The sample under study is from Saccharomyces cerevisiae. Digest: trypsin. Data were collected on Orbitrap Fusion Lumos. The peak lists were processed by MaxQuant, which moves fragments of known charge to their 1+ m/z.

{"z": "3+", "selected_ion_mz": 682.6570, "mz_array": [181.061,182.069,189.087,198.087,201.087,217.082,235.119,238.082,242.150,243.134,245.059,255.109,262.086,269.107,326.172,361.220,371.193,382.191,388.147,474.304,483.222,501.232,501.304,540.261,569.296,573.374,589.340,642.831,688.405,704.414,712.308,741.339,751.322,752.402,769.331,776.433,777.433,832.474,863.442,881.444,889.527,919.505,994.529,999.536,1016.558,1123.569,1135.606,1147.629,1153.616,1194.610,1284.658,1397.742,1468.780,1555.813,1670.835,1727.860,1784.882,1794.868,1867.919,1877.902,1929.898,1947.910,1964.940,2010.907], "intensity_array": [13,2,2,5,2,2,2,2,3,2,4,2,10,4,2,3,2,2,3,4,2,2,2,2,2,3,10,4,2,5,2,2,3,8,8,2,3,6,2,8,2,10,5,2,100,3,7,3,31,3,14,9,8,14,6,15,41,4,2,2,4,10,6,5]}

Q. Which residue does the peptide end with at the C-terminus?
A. R = arginine.

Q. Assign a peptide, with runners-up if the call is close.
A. NM[Oxidation]GGDSAIMHPSQMVISVR
Certainty: near certain

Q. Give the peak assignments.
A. 1016.558 -> y9; 1784.882 -> y17; 1153.616 -> y10; 1727.860 -> y16; 1284.658 -> y11; 1555.813 -> y14; 919.505 -> y8; 262.086 -> b2; 1397.742 -> y12; 1468.780 -> y13; 1135.606 -> y10-H2O; 832.474 -> y7; 1670.835 -> y15; 198.087 -> b2-CH4SO; 704.414 -> y6; 642.831 -> y11++; 269.107 -> internal MH; 474.304 -> y4; 245.059 -> b2-NH3; 573.374 -> y5; 361.220 -> y3; 1867.919 -> y18-CH4SO; 999.536 -> y9-NH3; 235.119 -> internal HP; 382.191 -> internal IMH; 255.109 -> b3-CH4SO

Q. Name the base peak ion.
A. The ion at m/z 1016.558 is y9, corresponding to the last 9 residues (PSQMVISVR), charge 1+.